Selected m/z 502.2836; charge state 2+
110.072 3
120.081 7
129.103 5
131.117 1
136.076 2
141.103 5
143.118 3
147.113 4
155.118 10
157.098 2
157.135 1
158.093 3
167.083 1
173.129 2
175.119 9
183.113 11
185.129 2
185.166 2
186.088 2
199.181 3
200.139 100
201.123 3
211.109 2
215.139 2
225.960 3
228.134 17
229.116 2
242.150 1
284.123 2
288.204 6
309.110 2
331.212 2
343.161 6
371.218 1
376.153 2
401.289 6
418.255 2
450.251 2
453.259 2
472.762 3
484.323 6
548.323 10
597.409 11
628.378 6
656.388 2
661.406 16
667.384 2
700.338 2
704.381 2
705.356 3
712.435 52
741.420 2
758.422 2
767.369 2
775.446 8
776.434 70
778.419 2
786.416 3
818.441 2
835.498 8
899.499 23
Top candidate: NIDIM(+15.99)IIR
Est. probability: 0.99
Modified residues: oxidation on M5
Calculated mass: 1002.5532 Da
Backbone bonds with an ion: 6 of 7
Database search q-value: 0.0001
Neutral mass: 1002.553 Da
Residues whose order the peaks leave open: N1-I2
Peak annotations:
110.072 3 none
120.081 7 none
129.103 5 none
131.117 1 none
136.076 2 none
141.103 5 none
143.118 3 none
147.113 4 none
155.118 10 none
157.098 2 none
157.135 1 none
158.093 3 y1-NH3
167.083 1 none
173.129 2 none
175.119 9 y1
183.113 11 none
185.129 2 none
185.166 2 none
186.088 2 none
199.181 3 none
200.139 100 a2
201.123 3 none
211.109 2 b2-NH3
215.139 2 none
225.960 3 none
228.134 17 b2
229.116 2 none
242.150 1 none
284.123 2 none
288.204 6 y2
309.110 2 none
331.212 2 none
343.161 6 b3
371.218 1 none
376.153 2 internal DIM(+15.99)
401.289 6 y3
418.255 2 none
450.251 2 none
453.259 2 none
472.762 3 none
484.323 6 y4-CH4SO
548.323 10 y4
597.409 11 y5-CH4SO
628.378 6 none
656.388 2 none
661.406 16 y5
667.384 2 none
700.338 2 none
704.381 2 none
705.356 3 none
712.435 52 y6-CH4SO
741.420 2 none
758.422 2 y6-H2O
767.369 2 none
775.446 8 none
776.434 70 y6
778.419 2 none
786.416 3 none
818.441 2 none
835.498 8 none
899.499 23 none

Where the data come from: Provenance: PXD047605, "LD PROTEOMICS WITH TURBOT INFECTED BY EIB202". The sample derives from Scophthalmus maximus. Conditions of this sample: material: liver lipid droplets; time: 48 hours post-injection; treatment: PBS injection (control). Digestion enzyme: trypsin. Instrument: Q Exactive HF, HCD.